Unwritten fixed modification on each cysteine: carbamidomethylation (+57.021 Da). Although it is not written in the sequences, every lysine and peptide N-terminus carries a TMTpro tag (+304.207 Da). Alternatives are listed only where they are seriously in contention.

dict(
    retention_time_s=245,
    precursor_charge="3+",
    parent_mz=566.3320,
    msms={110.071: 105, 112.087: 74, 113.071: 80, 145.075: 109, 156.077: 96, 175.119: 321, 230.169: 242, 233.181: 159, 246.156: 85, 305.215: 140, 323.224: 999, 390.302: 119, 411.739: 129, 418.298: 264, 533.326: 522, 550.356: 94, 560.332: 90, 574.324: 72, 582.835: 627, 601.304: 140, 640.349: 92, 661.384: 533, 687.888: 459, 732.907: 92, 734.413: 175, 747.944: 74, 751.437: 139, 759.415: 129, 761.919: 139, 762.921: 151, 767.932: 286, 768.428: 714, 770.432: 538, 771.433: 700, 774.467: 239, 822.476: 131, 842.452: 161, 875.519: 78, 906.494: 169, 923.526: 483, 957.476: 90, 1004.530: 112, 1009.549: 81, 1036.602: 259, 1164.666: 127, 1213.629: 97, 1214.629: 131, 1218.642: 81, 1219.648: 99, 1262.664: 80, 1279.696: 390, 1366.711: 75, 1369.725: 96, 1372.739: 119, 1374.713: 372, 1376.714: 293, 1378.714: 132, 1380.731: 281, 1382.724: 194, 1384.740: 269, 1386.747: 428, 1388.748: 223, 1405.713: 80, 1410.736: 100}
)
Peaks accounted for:
* 923.526 = y5
* 1036.602 = y6
* 1164.666 = y7
* 582.835 = y7++
* 1279.696 = y8
* 640.349 = y8++
* 418.298 = b1
* 533.326 = b2
* 661.384 = b3
* 774.467 = b4
* 906.494 = y5-NH3
* 574.324 = y7-NH3++
* 1262.664 = y8-NH3
* 390.302 = a1
* 560.332 = parent-H2O+++
* 305.215 = tag ion
Peptide matches:
- IDQLQGTWK (moderate, 80%)
- anything else (very weak, 20%)

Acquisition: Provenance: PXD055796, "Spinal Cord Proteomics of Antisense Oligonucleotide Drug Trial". This sample is of Homo sapiens origin. Sample conditions: run type: fraction series; material: spinal cord tissue; extract: high-pH reversed-phase peptide fraction; fraction: 25. Digested with trypsin. MS/MS on Orbitrap Astral, fragmentation by HCD.